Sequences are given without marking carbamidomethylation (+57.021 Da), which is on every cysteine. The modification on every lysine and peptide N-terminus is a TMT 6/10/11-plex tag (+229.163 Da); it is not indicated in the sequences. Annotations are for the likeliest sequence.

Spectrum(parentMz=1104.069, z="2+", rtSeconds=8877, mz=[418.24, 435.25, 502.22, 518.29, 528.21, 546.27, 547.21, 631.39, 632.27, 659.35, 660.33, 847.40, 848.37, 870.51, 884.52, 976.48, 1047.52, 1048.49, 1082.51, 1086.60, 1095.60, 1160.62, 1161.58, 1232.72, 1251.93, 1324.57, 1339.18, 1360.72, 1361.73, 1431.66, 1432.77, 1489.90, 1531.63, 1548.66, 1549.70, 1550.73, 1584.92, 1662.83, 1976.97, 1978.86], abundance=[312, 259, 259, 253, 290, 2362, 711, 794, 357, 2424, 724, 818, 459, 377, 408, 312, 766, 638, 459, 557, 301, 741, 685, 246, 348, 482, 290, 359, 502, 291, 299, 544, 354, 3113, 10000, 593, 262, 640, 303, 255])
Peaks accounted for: 418.24 [b2]; 518.29 [a3]; 528.21 [b3-H2O]; 546.27 [b3]; 547.21 [b3 iso1]; 631.39 [a4]; 659.35 [b4]; 660.33 [b4 iso1]; 847.40 [y8]; 848.37 [y8 iso1]; 884.52 [b6]; 976.48 [y9]; 1360.72 [b10]; 1431.66 [b11]; 1432.77 [b11 iso1]; 1531.63 [y14-NH3]; 1548.66 [y14]
Candidate: STQIPQYLAEAGWTAEGR
Confidence in the match: 99%
Runners-up: nothing close
Modified residues: only the fixed ones
Chemical formula: C95[13C]4H152N25[15N]O31
Calculated mass: 2206.1221 Da
Bonds covered: 7 of 17
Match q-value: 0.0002
Protein match: Probable ATP-dependent RNA helicase DHX35 (DHX35, Q9H5Z1)
Species: Homo sapiens
Observed mass: 2206.123 Da

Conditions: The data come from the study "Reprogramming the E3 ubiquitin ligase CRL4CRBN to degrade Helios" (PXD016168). The sample is from Homo sapiens. Conditions of this sample: run type: fraction series; strain: Jurkat; material: cells; health: T-cell acute lymphoblastic leukemia cell line; time: 4 hours; tmt channels: vehicle (DMSO) x3, ALV1 1 µM, ALV2 1 µM; fraction: 1. Proteins were cut into peptides with trypsin. Mass spectrometer: Orbitrap Fusion Lumos. Fragmentation method: CID. Fragment tolerance: 0.5 m/z.